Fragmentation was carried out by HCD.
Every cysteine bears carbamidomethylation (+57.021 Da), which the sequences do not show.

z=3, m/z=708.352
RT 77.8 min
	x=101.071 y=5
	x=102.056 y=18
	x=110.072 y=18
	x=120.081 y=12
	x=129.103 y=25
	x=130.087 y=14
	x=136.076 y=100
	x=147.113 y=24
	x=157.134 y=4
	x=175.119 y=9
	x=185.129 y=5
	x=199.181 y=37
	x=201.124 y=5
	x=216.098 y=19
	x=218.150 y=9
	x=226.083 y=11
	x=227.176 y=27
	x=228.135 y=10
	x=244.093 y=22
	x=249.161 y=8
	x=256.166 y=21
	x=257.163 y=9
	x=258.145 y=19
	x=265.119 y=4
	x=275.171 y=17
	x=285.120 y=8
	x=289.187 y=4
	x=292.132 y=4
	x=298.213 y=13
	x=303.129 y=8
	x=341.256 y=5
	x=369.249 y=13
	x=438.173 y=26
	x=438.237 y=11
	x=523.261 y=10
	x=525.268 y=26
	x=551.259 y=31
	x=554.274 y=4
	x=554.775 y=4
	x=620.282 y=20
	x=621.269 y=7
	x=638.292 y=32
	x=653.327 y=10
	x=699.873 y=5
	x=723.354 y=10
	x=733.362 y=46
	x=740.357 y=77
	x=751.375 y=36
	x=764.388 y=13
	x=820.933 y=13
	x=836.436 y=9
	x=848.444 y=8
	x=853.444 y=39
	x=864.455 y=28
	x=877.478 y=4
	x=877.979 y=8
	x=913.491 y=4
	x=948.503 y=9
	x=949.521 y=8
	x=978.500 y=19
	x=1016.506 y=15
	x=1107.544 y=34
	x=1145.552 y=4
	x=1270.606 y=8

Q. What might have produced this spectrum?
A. DNAHLSIINEYLSQSYQK
Confidence: confident
Alternative assignments: none

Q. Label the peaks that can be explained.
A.
Q immonium 101.071
E immonium 102.056
H immonium 110.072
y1-H2O 129.103
y1-NH3 130.087
Y immonium 136.076
y1 147.113
int II-CO 199.181
int LS 201.124
int SQ 216.098
int NE-H2O 226.083
int II 227.176
int IN 228.135
int NE 244.093
y2-H2O 257.163
y2-NH3 258.145
y2 275.171
int SQS-H2O 285.120
int YQ 292.132
int SQS 303.129
b4 438.173
y3 438.237
a5 523.261
y4 525.268
b5 551.259
b10(2+) 554.274
b10(2+) iso1 554.775
b6-H2O 620.282
b6-NH3 621.269
b6 638.292
y5 653.327
b7-H2O 733.362
y6 740.357
b7 751.375
y7 853.444
b8 864.455
b9 978.500
y8 1016.506
b10 1107.544
y9 1145.552
b11 1270.606

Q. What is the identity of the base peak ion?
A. m/z: 136.076 | Ion: Y immonium | Description: the immonium ion of tyrosine

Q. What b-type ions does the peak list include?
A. b4, b5, b6, b7, b8, b9, b10 and b11.